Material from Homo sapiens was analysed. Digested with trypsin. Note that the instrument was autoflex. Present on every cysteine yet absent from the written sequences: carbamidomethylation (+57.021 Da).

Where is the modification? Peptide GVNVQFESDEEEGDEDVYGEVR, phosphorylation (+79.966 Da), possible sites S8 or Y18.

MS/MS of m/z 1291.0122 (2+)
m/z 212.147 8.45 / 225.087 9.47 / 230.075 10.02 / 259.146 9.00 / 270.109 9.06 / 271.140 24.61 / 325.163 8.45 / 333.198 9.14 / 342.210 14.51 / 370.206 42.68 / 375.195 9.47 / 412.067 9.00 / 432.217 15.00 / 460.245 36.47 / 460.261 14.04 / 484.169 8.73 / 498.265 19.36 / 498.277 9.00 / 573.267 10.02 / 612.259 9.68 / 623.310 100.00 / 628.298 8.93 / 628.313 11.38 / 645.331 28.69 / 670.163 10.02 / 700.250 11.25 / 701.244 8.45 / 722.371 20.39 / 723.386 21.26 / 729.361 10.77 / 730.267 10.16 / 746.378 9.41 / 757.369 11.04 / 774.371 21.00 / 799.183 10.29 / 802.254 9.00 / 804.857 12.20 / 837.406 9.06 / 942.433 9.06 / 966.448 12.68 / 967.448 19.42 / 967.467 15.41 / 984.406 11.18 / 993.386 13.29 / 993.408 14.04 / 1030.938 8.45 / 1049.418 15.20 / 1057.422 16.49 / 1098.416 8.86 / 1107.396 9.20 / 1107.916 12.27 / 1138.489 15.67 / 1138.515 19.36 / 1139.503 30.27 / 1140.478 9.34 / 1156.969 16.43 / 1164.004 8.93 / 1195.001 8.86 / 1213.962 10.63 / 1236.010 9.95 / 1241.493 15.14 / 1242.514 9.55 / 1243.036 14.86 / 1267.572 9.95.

Ion(s) y5 at 623.310, y6 at 722.371 and y10 at 1138.489: match for S8, no match for Y18. The answer is S8, corresponding to GVNVQFES(+79.97)DEEEGDEDVYGEVR.

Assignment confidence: 0.99
Marked peaks: y5 = 623.310, b4 = 370.206, y4 = 460.245, b6 = 645.331, b3 = 271.140, b7 = 774.371, y6 = 722.371, b5 = 498.265, y18-H3PO4++ = 1057.422, y10 = 1138.489, a4 = 342.210, y17-H3PO4++ = 993.408, y8 = 966.448, b6-NH3 = 628.313, a7 = 746.378, y7 = 837.406